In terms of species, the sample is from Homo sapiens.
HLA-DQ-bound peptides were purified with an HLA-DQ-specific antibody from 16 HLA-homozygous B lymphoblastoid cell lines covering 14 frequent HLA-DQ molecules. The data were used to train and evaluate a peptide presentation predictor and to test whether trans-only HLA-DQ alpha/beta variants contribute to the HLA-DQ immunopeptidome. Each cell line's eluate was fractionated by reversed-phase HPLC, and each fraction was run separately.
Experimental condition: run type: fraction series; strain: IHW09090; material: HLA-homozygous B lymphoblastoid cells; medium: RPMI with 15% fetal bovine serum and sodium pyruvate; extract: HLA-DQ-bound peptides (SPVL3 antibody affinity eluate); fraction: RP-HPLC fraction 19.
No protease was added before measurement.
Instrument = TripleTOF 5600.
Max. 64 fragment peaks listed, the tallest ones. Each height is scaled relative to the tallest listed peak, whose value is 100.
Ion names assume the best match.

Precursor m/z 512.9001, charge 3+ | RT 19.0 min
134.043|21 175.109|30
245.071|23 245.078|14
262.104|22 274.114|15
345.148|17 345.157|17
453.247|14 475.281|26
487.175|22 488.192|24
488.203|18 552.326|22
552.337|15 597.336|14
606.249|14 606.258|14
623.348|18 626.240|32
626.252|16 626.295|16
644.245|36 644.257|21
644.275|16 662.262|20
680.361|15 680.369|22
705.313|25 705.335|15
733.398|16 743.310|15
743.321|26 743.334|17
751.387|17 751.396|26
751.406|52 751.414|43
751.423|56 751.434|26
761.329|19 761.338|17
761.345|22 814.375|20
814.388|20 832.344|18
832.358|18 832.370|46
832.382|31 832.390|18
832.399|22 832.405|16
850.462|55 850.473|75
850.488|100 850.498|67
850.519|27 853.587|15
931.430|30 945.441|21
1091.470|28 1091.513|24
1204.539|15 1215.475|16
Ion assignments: {"134.043": "y1 +D", "262.104": "y2 +Q", "606.258": "y6", "705.313": "y7 +V", "488.203": "b5", "662.262": "b7 +SS", "761.329": "b8 +V", "832.370": "b9 +A", "931.430": "b10 +V", "1091.470": "b12 +GC", "1204.539": "b13 +L", "245.078": "y2-NH3", "945.441": "y10-NH3", "644.257": "b7-H2O", "743.321": "b8-H2O", "345.157": "GCLA internal"}
First choice: SPSDTSSVAVGCLAQD 99%
Mods: none
Elemental formula: C61H101N17O27S
Monoisotopic mass: 1535.6774 Da
Precursor mass error: +0.7 ppm
Explained intensity: 22%
Cleavages seen: 9 of 15
Protein match: Immunoglobulin heavy constant mu (IGHM, P01871)
Neutral mass: 1535.678 Da
Order taken from the database: S1-T5, G11-C12